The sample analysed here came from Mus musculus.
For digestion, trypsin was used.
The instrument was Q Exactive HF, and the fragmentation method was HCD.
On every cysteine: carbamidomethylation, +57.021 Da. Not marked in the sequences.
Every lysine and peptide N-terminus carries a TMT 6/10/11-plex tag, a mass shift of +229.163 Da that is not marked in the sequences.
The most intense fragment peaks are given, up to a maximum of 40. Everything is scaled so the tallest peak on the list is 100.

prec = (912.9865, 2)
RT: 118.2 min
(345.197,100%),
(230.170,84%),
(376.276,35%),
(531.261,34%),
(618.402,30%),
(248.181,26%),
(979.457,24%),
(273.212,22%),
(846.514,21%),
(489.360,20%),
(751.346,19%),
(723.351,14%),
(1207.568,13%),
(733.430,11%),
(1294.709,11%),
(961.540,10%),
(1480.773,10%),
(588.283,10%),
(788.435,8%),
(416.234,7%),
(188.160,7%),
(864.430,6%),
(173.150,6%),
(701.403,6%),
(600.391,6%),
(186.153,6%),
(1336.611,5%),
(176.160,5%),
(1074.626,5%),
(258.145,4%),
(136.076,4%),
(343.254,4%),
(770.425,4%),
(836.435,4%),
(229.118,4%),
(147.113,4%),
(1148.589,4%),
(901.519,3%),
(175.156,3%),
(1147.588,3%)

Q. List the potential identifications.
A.
- N[Deamidated]ADGYIDLDELK (99%)

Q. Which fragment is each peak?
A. 136.076: immonium Y | 229.118: internal ID | 230.170: whole tag | 345.197: b1 | 376.276: y1 | 416.234: b2 | 489.360: y2 | 531.261: b3 | 588.283: b4 | 600.391: y3-H2O | 618.402: y3 | 723.351: a5 | 733.430: y4 | 751.346: b5 | 836.435: a6 | 846.514: y5 | 864.430: b6 | 961.540: y6 | 979.457: b7 | 1074.626: y7 | 1207.568: b9 | 1294.709: y9 | 1336.611: b10 | 1480.773: y11

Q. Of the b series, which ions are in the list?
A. b1, b2, b3, b4, b5, b6, b7, b9 and b10.

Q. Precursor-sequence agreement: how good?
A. Calc. m/z 912.9852, error +1.4 ppm.

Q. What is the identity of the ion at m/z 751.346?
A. The identity of the m/z 751.346 peak is b5: the first 5 residues (NADGY), charge 1+.

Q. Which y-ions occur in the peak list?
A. y1, y2, y3, y4, y5, y6, y7, y9 and y11.